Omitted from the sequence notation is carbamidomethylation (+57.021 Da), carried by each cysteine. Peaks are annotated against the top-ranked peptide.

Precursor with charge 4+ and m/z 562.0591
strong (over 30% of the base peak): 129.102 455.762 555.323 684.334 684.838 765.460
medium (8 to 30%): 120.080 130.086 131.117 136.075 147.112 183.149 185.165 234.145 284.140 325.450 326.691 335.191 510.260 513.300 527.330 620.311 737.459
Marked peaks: b5 555.32, b7 765.46, y11^2 13C 684.84, y1-18 129.10, y11^2 684.33, y1 147.11, a7 737.46, b2-17^2 120.08, y10^2 620.31, a5 527.33, b6^2 326.69, y1-17 130.09, y3 335.19, y2 234.15
Proposed peptides:
  VRDLAPLLQFNRPQFDTSK [0.90]
Chemical formula: C101H161N29O29; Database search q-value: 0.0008; Neutral mass: 2244.207 Da

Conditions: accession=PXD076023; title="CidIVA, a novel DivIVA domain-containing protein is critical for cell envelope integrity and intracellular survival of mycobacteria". Sample conditions: organism: Mycobacterium smegmatis; material: cell lysate immunoprecipitate; treatment: anti-FLAG pull-down; time: 12 h growth. Proteolysis was carried out with trypsin. How were the spectra acquired? On orbitrap, using HCD.